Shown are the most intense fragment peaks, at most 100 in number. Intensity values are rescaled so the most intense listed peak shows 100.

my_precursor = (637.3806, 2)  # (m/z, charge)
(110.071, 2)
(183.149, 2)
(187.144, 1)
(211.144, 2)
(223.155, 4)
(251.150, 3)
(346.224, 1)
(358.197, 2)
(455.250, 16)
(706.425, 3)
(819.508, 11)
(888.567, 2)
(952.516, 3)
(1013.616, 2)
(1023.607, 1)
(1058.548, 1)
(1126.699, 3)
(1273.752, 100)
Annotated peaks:
p 1273.752
y4 455.250
b7 819.508
a2 223.155
b2 251.150
b6 706.425
b10 1126.699
y3 358.197
b9 1013.616
imm H 110.071
b3-H2O 346.224
y9 1023.607
Sequence: HILKDVIPPLE (secure, 99%)
Mass error: +1.9 ppm
Bond coverage: 6 of 10
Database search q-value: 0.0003
Source protein: Rho GTPase-activating protein 15 (ARHGAP15, Q53QZ3)

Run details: In terms of species, the sample is from Homo sapiens. Enzyme field: none; sample not digested. Measured on Orbitrap Fusion.